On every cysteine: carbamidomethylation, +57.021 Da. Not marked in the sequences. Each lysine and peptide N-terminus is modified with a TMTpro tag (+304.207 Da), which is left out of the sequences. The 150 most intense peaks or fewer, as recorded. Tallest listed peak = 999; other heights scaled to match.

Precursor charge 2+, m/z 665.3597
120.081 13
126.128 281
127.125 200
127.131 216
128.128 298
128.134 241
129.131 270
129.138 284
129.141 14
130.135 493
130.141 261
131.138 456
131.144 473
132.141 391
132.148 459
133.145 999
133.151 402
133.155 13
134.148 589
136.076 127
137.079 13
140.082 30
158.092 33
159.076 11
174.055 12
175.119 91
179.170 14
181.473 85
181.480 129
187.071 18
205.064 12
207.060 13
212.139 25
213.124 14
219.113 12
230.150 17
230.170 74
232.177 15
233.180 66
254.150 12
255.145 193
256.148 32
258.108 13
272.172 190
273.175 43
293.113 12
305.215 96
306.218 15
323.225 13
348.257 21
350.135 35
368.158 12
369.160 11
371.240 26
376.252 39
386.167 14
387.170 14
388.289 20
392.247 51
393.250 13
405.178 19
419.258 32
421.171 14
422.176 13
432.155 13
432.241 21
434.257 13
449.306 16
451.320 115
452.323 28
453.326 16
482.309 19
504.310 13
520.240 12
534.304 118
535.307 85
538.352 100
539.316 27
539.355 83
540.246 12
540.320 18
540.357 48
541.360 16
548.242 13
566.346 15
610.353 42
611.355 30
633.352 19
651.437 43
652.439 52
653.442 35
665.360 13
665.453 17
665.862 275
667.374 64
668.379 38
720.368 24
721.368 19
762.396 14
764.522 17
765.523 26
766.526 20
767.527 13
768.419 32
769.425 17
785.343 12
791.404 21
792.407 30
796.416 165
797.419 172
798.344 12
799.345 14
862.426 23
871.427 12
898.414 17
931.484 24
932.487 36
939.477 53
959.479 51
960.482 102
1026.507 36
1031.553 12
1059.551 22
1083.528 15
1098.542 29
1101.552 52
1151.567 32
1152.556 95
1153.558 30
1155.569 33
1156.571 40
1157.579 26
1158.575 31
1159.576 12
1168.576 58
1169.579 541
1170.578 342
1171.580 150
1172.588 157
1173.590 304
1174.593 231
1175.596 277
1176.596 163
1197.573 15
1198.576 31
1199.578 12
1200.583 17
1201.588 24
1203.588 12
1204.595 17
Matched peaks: 120.081: F immonium; 126.128: reporter; 127.125: reporter; 127.131: reporter; 128.128: reporter; 128.134: reporter; 129.131: reporter; 129.138: reporter; 129.141: reporter; 130.135: reporter; 130.141: reporter; 131.138: reporter; 131.144: reporter; 132.141: reporter; 132.148: reporter; 133.145: reporter; 133.151: reporter; 133.155: reporter; 134.148: reporter; 136.076: Y immonium; 137.079: Y immonium isotope; 158.092: y1-NH3; 175.119: y1; 255.145: y2-NH3; 256.148: y2-NH3 isotope; 258.108: internal-AGE; 272.172: y2; 273.175: y2 isotope; 305.215: intact tag; 306.218: intact tag isotope; 350.135: internal-GEY; 371.240: y3; 392.247: b1; 393.250: b1 isotope; 405.178: internal-FAGE; 421.171: internal-AGEY; 534.304: y4; 535.307: y4 isotope; 539.316: b2; 540.320: b2 isotope; 610.353: b3; 611.355: b3 isotope; 665.360: precursor++; 667.374: b4; 668.379: b4 isotope; 720.368: y6; 721.368: y6 isotope; 768.419: a5; 769.425: a5 isotope; 791.404: y7; 796.416: b5; 931.484: a6; 959.479: b6
Putative peptide: SFAGEYVPR (almost certain)
Modified residues: only the fixed ones; Observed mass: 1328.705 Da; Cleavage: one end was not made by the enzyme; Order taken from the database: none

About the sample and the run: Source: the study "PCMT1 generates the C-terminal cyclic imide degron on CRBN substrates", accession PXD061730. Organisms in this study: Homo sapiens and Mus musculus. The sample: run type: fraction series; material: hippocampus; tmt channels: wild type and Crbn knockout mice (4 each); fraction: 7. Protein cleavage by trypsin. The mass spectrometer used was Orbitrap Eclipse, with HCD as the fragmentation method.